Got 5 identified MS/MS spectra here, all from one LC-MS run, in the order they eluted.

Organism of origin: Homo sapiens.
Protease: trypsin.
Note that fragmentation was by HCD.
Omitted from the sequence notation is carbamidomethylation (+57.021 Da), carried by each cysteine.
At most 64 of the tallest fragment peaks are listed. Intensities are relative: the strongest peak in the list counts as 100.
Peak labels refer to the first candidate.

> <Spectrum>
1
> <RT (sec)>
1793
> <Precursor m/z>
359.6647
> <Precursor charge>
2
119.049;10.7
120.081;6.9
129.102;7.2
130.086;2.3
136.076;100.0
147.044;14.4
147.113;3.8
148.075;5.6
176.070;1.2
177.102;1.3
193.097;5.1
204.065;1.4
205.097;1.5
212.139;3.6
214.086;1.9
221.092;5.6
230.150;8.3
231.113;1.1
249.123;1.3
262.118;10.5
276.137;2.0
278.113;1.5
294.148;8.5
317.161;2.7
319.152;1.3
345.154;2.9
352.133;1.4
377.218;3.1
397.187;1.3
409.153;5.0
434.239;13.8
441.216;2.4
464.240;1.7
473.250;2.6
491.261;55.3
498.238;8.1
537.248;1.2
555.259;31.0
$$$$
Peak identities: 136.08: imm(Y), 491.26: y5-64, 555.26: y5, 434.24: y4-64, 262.12: internal GGF, 294.15: y2, 230.15: y2-64, 498.24: y4, 129.10: y1-18, 120.08: imm(F), 221.09: b2, 193.10: a2, 409.15: internal GGFM(ox), 147.11: y1, 377.22: y3-64, 441.22: y3, 130.09: y1-17, 276.14: y2-18, 278.11: b3, 205.10: internal GF, 352.13: internal GFM(ox), 177.10: internal GF-28
Peptide: YGGFM(ox)K [very high]
Calculated monoisotopic mass: 717.3156 Da; Precursor mass error: -1.0 ppm; Matched intensity: 84%; Neutral mass: 717.315 Da

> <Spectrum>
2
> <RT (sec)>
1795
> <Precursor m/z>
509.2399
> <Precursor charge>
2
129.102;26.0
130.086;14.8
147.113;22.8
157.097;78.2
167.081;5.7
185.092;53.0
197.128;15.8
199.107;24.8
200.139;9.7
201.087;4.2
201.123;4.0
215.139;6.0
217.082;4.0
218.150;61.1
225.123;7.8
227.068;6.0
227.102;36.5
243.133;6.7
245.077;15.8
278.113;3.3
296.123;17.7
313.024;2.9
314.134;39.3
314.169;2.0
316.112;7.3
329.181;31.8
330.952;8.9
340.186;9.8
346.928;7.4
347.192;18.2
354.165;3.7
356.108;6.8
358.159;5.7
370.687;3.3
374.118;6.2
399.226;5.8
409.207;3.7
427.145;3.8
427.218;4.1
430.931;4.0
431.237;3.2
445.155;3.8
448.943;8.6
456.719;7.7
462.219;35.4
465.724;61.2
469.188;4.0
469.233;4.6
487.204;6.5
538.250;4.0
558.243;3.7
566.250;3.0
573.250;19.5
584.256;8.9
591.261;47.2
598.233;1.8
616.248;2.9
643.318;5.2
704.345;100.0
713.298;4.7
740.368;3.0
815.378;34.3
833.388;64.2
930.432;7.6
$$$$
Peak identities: 704.35: y6, 157.10: a2, 833.39: y7, 465.72: y8(2+), 218.15: y2, 185.09: b2, 591.26: y5, 314.13: b3, 227.10: internal PQ(deam), 462.22: y4, 815.38: y7-18, 329.18: y3-18, 129.10: y1-18, 199.11: internal PQ(deam)-28, 147.11: y1, 573.25: y5-18, 347.19: y3, 296.12: b3-18, 245.08: internal ED, 130.09: y1-17, 340.19: internal PQ(deam)L, 200.14: y2-18, 584.26: internal PQ(deam)LED, 456.72: y8-18(2+), 930.43: y8, 316.11: internal DEA, 356.11: internal EDE-18, 243.13: internal Q(deam)L, 487.20: internal Q(deam)LED, 374.12: internal EDE, 215.14: internal Q(deam)L-28, 227.07: internal ED-18, 399.23: a4, 358.16: internal LED, 167.08: b2-18, 713.30: internal PQ(deam)LEDE, 201.09: internal EA, 427.22: b4, 538.25: b5-18, 217.08: internal ED-28, 201.12: y2-17, 445.16: internal EDEA, 409.21: b4-18
Peptide: SPQ(deam)LEDEAK [very high]
Calculated monoisotopic mass: 1016.4662 Da; Precursor mass error: -1.0 ppm; Matched intensity: 90%; Neutral mass: 1016.465 Da

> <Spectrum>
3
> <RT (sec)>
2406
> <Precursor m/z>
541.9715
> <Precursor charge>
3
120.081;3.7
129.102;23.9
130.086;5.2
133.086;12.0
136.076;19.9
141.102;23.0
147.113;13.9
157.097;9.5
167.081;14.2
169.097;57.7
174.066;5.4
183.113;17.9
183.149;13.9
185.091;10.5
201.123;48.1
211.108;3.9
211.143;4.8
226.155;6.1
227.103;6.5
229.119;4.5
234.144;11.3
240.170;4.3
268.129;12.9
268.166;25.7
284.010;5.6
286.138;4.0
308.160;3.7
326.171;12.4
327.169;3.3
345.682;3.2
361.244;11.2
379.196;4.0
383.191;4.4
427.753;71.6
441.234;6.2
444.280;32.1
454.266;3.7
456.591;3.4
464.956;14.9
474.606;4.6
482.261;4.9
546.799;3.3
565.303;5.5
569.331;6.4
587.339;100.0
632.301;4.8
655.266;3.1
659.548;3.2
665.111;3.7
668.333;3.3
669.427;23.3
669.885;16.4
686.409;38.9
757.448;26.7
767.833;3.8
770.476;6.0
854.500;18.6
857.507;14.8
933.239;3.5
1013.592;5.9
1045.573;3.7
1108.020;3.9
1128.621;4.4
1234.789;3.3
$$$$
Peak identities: 444.28: y4, 129.10: y1-18, 669.43: y6, 669.89: y13(2+), 857.51: y8, 167.08: b2-18, 147.11: y1, 268.13: b3-18, 326.17: internal PLD, 234.14: y2, 185.09: b2, 157.10: a2, 770.48: y7, 1013.59: y10, 130.09: y1-17, 482.26: internal PLDGV, 383.19: b4, 1128.62: y11, 286.14: b3
Peptide: PSTPLDGVSTPKPLSK [very high]
Calculated monoisotopic mass: 1622.8879 Da; Precursor mass error: +2.9 ppm; Matched intensity: 27%; Neutral mass: 1622.893 Da

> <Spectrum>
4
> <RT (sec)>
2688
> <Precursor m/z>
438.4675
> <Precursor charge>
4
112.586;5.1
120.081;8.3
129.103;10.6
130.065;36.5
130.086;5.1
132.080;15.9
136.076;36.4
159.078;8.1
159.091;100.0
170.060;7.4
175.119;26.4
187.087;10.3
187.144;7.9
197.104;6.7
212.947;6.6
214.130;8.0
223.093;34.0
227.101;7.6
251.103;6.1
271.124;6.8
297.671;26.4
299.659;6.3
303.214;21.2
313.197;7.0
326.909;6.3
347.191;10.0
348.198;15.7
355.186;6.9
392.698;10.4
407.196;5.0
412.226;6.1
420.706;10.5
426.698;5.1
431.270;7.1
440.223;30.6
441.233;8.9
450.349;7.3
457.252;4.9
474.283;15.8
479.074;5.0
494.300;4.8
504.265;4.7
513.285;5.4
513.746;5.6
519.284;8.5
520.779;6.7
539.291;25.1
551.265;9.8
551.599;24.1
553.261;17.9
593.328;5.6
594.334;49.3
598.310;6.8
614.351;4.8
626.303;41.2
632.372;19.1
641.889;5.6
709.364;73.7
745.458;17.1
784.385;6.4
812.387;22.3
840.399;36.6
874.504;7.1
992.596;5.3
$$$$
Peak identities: 159.09: imm(W), 709.36: y5, 594.33: y4, 840.40: y6, 136.08: imm(Y), 440.22: internal GRPE, 297.67: y4(2+), 175.12: y1, 539.29: b5, 303.21: y2, 129.10: a2, 420.71: y6(2+), 551.27: y12(3+), 214.13: internal GR, 227.10: internal PE, 431.27: y3, 313.20: b3, 355.19: y5(2+), 513.75: y7(2+)
Peptide: VGRPEWWMDYQKR [very high]
Calculated monoisotopic mass: 1749.8409 Da; Precursor mass error: -0.0 ppm; Matched intensity: 51%; Neutral mass: 1749.841 Da

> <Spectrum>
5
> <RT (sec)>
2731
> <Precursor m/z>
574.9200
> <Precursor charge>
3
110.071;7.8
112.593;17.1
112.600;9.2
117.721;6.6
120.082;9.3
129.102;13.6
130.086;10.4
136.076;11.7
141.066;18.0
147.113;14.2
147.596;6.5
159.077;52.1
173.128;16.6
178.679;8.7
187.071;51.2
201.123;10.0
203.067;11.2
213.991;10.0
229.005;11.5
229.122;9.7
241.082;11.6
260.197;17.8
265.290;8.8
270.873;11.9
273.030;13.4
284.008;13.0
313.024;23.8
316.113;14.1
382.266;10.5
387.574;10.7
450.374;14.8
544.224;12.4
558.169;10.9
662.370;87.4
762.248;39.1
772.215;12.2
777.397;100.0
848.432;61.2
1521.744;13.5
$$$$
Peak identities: 777.40: y7, 662.37: y6, 848.43: y8, 159.08: a2, 187.07: b2, 762.25: b7, 260.20: y2, 173.13: internal SL-28, 147.11: y1, 316.11: b3, 129.10: y1-18, 203.07: internal DS, 130.09: y1-17, 201.12: internal SL
Peptide: DAEEDDSLAN(deam)SSDLLK [high]
Calculated monoisotopic mass: 1721.7479 Da; Precursor mass error: -5.7 ppm; Matched intensity: 63%; Neutral mass: 1721.738 Da